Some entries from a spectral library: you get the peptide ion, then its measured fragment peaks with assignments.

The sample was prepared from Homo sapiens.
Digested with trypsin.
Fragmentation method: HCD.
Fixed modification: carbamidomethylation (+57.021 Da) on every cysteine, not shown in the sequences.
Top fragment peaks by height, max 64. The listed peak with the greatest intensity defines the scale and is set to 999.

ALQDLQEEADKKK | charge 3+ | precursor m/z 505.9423
129.103	332	y1-H2O
130.087	97	y1-NH3
131.119	34	?
147.113	127	y1
157.134	999	a2
181.062	36	?
185.129	210	b2
201.124	134	internal-DL-CO
225.124	36	?
226.083	95	?
226.119	63	?
227.067	49	?
229.119	39	internal-DL
241.083	53	?
242.151	107	internal-LQ
244.094	109	internal-QD
244.130	43	internal-DK
257.198	122	y2-H2O
258.109	70	internal-QE
275.209	146	y2
294.146	48	?
297.157	34	?
312.157	41	?
339.168	66	?
340.150	102	?
357.178	151	internal-LQD
385.294	69	y3-H2O
403.304	229	y3
415.227	32	y7-H2O++
438.562	49	?
467.226	54	?
468.212	68	?
470.745	72	?
479.256	62	y8-H2O++
479.750	112	y8-NH3++
488.263	32	y8++
518.334	53	y4
535.798	39	y9-H2O++
544.803	105	y9++
584.288	67	?
589.368	125	y5
593.308	67	y10-H2O++
593.803	72	y10-NH3++
596.270	39	?
597.255	70	?
602.316	138	y10++
648.338	60	?
648.831	192	?
657.342	211	y11-H2O++
657.836	506	y11-NH3++
666.346	89	y11++
700.403	50	y6-H2O
701.337	41	?
718.412	135	y6
722.885	32	y12++
829.444	91	y7-H2O
847.455	178	y7
911.377	81	?
957.512	34	y8-H2O
958.489	74	y8-NH3
975.516	52	y8
1039.472	47	?
1088.598	56	y9
1168.559	46	?
Probability: 99%

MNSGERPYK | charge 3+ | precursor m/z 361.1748
101.071	46	?
102.056	41	imm(E)
104.053	999	imm(M)
110.072	133	?
129.066	65	?
129.103	273	y1-H2O
130.086	216	y1-NH3
136.076	47	imm(Y)
145.061	41	internal-SG
147.113	232	y1
157.061	83	?
174.087	124	internal-NS-CO
175.119	71	?
201.069	132	?
202.082	108	internal-NS
210.582	112	?
210.595	65	?
225.650	47	?
229.064	56	b2-NH3
239.648	60	?
240.614	46	?
246.091	66	b2
324.492	49	?
330.166	36	?
338.183	127	?
339.499	149	?
341.229	78	?
345.174	66	?
349.824	41	?
355.499	42	prec-NH3+++
375.202	196	y6++
385.219	102	?
407.227	99	y3
409.710	85	y7-H2O++
414.702	50	?
418.716	697	y7++
423.708	118	?
430.203	60	internal-SGER
437.707	61	?
449.707	49	?
454.204	56	?
458.220	71	?
458.712	117	?
466.733	160	y8-H2O++
467.226	640	y8-NH3++
472.218	61	?
475.738	655	y8++
480.221	61	?
480.731	61	?
527.223	29	?
563.332	98	y4
585.303	36	?
603.311	103	?
621.298	53	?
662.325	81	?
690.319	116	?
692.372	97	y5
708.331	64	?
731.382	46	y6-H2O
749.395	396	y6
787.336	56	?
804.359	69	?
836.427	205	y7
846.414	108	?
Probability: 99%

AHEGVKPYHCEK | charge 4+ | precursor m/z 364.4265
110.072	630	imm(H)
129.066	103	?
129.102	999	y1-H2O
130.086	227	y1-NH3
136.076	98	imm(Y)
147.113	397	y1
159.077	94	?
175.119	121	?
181.108	67	a2
192.077	94	?
209.104	321	b2
211.119	67	?
212.104	65	?
212.507	100	?
218.150	77	?
233.128	143	?
239.114	171	?
240.098	149	?
248.161	147	?
267.109	75	?
278.459	61	y6+++
331.175	57	?
331.235	54	?
332.151	70	?
332.643	191	?
333.170	197	?
338.147	71	b3
338.695	122	?
346.190	125	?
346.666	186	y11++++
346.919	91	y11++++ isotope
348.208	73	?
352.125	84	?
355.194	145	?
358.191	97	?
367.205	61	?
376.719	75	?
395.167	166	b4
410.198	131	?
411.224	464	?
417.184	390	y6++
423.197	82	internal-HEGV
436.187	222	y3
441.727	61	b8++
450.203	80	?
454.205	481	?
461.888	366	y11+++
466.240	119	a5
472.289	136	?
481.232	56	y7++
487.756	58	?
491.266	98	?
494.236	125	b5
496.762	475	?
537.278	94	?
573.245	227	y4
599.313	57	?
600.317	99	?
610.295	305	?
676.382	61	?
695.407	55	?
736.309	134	y5
752.429	60	?
833.361	102	y6
Probability: 99%

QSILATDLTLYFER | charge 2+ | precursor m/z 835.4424
101.071	162	a1
110.071	118	?
120.081	502	imm(F)
129.102	158	?
136.076	396	imm(Y)
137.116	129	?
159.092	107	?
169.133	119	?
173.128	145	internal-SI-CO
175.119	222	y1
183.149	127	?
185.128	136	internal-LA
185.164	165	?
197.129	195	internal-LT-H2O
198.088	259	b2-H2O
199.180	165	internal-IL-CO
201.123	210	internal-SI
215.139	146	internal-LT
216.098	335	b2
226.118	118	?
227.102	107	?
227.176	202	internal-IL
233.165	139	?
234.169	143	?
242.147	128	?
249.160	359	internal-LY-CO
254.149	114	?
258.144	134	?
261.159	174	?
277.154	403	internal-LY
294.145	107	?
311.171	488	b3-H2O
329.182	544	b3
348.191	205	?
397.251	160	?
411.246	133	?
424.260	156	b4-H2O
425.238	295	b4-NH3
451.230	109	y3
496.282	157	b5-NH3
614.296	245	y4
727.373	185	y5
793.440	221	?
794.431	155	?
821.492	395	?
826.437	525	prec-H2O++
828.425	336	y6
900.451	158	?
922.540	126	?
941.511	336	y7
1007.544	121	?
1021.552	108	?
1037.545	117	?
1056.534	404	y8
1113.625	158	?
1150.594	108	?
1157.584	999	y9
1164.637	113	?
1210.618	140	y10-H2O
1211.606	110	y10-NH3
1228.619	931	y10
1341.708	618	y11
1343.697	214	?
1454.796	194	y12
Probability: 99%

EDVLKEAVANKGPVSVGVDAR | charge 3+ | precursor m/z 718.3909
101.072	53	?
102.056	54	a1
110.072	222	?
115.087	46	?
116.071	58	?
120.082	138	?
127.087	115	internal-GP-CO
129.103	999	?
130.086	53	?
136.076	154	?
141.103	84	?
147.113	64	?
155.081	134	internal-GP
158.092	89	y1-NH3
169.134	118	internal-PV-CO
171.114	57	internal-AV
173.092	47	internal-EA-CO
175.119	248	y1
181.061	30	?
185.166	62	?
186.124	54	internal-KG
187.108	49	internal-VS
197.129	47	internal-PV
199.072	93	?
199.181	70	?
201.088	70	internal-EA
209.092	60	?
217.083	70	a2
226.119	189	?
227.067	121	b2-H2O
240.134	92	?
242.187	100	internal-LK
243.145	56	internal-NK
245.077	484	b2
246.157	989	y2
282.145	44	?
297.156	69	?
298.138	106	?
300.156	58	y6-NH3++
307.130	62	?
326.133	89	b3-H2O
344.146	324	b3
428.249	60	internal-KEAV
457.230	29	b4
499.293	42	?
517.276	195	y5
542.809	58	y11++
590.324	69	b11-H2O++
616.341	101	y6
676.376	58	?
696.351	63	b6-H2O
703.376	341	y7
714.364	49	b6
767.405	47	b7-H2O
785.419	94	?
802.434	75	y8
848.971	49	y17++
884.457	52	?
899.496	425	y9
956.519	643	y10
1001.531	56	?
1084.602	47	y11
1198.650	49	y12
1269.674	56	y13
Probability: 99%